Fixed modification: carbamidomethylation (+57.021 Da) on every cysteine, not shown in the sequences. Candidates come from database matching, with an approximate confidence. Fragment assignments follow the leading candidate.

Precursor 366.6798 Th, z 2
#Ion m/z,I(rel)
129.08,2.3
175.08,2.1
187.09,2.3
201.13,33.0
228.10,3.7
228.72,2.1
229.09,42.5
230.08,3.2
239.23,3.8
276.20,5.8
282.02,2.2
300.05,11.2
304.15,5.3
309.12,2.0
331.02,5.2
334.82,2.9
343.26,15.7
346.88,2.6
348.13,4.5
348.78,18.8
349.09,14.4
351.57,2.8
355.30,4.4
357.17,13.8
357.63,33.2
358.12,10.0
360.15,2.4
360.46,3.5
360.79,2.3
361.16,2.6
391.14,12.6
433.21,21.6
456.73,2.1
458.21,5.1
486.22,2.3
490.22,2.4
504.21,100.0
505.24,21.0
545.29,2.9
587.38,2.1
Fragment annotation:
276.20	y2
504.21	y5
229.09	b2
343.26	b3
129.08	y1-H2O
486.22	y5-H2O
201.13	a2
357.63	precursor-H2O++
505.24	y5 M+1
Sequences that fit:
  VENGGEK (tentative)

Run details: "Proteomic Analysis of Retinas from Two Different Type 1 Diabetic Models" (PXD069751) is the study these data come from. Sampled organism(s): Mus musculus. Recorded for this sample: material: retina. Protein cleavage by trypsin. Fragmentation by CID; spectra measured on Orbitrap Eclipse. Low-resolution MS/MS; allow 0.5 m/z on fragment masses.